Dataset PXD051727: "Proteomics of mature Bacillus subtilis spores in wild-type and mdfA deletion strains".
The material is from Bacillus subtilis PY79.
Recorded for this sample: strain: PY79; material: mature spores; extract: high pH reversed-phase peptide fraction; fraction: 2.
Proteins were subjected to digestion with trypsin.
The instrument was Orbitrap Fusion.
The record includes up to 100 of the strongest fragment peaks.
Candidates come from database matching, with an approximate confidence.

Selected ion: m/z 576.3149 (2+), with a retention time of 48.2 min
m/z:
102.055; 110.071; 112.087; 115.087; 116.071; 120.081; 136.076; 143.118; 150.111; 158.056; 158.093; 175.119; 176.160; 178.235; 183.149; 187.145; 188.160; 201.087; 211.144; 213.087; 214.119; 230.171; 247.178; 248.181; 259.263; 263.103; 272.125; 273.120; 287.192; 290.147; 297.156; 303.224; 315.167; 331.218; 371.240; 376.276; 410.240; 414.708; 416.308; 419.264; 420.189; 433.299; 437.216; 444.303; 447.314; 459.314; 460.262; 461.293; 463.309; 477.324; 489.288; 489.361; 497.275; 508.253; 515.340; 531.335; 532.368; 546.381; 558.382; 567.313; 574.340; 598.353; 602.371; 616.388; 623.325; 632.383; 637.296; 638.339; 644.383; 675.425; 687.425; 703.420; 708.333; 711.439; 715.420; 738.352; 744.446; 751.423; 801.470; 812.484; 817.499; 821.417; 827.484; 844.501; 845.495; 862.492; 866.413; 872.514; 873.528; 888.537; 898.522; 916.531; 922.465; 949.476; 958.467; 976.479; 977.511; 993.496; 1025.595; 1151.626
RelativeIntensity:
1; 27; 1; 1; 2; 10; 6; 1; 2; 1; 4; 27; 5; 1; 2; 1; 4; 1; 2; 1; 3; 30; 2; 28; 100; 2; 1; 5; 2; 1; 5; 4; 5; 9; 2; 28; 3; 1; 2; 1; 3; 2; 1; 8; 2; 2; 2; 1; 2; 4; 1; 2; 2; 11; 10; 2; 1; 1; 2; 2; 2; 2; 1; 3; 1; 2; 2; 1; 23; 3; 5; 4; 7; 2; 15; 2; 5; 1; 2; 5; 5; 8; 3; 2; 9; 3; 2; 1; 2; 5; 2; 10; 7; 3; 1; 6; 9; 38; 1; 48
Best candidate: [TMT6plex]-TIAEAFDR - firm
Molecular formula: C48[13C]4H83N12[15N]O16
Theoretical neutral mass: 1150.6185 Da
Precursor mass error: -2.8 ppm
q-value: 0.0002
Neutral mass: 1150.615 Da
Stretches of unproven order: none
Assignments:
mz,ion
102.055,Imm-E
112.087,Imm-R-17
120.081,Imm-F
158.093,y1-17
175.119,y1
230.171,cleaved tag
272.125,int. AEA
273.120,y2-17
290.147,y2
303.224,a1
331.218,b1
416.308,a2
420.189,y3-17
437.216,y3
444.303,b2
508.253,y4
515.340,b3
567.313,precursor-18^2
616.388,a4
637.296,y5
644.383,b4
687.425,a5
708.333,y6
715.420,b5
821.417,y7
862.492,b6
977.511,b7
1151.626,precursor